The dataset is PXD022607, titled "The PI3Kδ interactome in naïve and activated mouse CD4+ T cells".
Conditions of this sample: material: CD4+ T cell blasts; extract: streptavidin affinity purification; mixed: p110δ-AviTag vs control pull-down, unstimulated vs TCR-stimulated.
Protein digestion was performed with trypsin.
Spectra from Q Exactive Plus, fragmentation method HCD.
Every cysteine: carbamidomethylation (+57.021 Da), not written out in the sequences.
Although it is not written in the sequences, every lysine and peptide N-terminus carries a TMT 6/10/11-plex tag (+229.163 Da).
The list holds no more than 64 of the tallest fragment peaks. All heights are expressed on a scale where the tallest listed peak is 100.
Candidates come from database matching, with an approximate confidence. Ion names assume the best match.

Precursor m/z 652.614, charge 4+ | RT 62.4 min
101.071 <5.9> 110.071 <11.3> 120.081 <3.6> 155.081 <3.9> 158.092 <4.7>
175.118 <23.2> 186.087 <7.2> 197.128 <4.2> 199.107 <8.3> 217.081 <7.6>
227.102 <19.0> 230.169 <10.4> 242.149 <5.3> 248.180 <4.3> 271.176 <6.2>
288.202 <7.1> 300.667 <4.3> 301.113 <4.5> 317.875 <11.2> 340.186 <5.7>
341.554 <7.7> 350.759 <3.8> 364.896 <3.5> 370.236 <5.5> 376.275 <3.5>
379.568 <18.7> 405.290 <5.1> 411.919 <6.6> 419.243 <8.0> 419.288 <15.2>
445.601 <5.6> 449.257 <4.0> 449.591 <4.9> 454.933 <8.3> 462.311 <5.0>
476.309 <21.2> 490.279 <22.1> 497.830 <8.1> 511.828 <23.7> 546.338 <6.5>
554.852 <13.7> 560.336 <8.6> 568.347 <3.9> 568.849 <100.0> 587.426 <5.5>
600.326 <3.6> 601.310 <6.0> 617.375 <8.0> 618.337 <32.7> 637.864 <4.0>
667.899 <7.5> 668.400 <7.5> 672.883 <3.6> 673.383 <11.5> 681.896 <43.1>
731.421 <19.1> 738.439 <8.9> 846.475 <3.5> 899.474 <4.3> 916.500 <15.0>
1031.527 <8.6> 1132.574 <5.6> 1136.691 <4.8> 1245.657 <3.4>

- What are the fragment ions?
  175.118: y1, 288.202: y2, 419.243: y3, 490.279: y4, 618.337: y5, 731.421: y6, 916.500: y8, 1031.527: y9, 1132.574: y10, 1245.657: y11, 587.426: b1, 350.759: b2 2+, 419.288: b3 2+, 476.309: b4 2+, 317.875: b4 3+, 511.828: b5 2+, 341.554: b5 3+, 1136.691: b6, 568.849: b6 2+, 379.568: b6 3+, 617.375: b7 2+, 411.919: b7 3+, 681.896: b8 2+, 454.933: b8 3+, 738.439: b9 2+, 846.475: b11 2+, 158.092: y1-NH3, 271.176: y2-NH3, 601.310: y5-NH3, 899.474: y8-NH3, 560.336: b6-NH3 2+, 673.383: b8-NH3 2+, 186.087: int(NA), 199.107: int(PE-CO), 217.081: int(TD), 227.102: int(PE), 242.149: int(QI), 301.113: int(DGQ), 340.186: int(PEL), 101.071: imm. Q, 110.071: imm. H, 230.169: intact tag

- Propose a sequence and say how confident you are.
  KIHNANPELTDGQIQAMLR [0.99]

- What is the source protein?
  Acetyl-CoA carboxylase 1 (Acaca, Q5SWU9), residues 2230 to 2248.

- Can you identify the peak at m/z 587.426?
  Ion b1 is the peak at m/z 587.426: the first residue (K), charge 1+.

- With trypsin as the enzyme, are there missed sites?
  Yes: after K1 (1 in all).

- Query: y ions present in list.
  y1, y2, y3, y4, y5, y6, y8, y9, y10 and y11.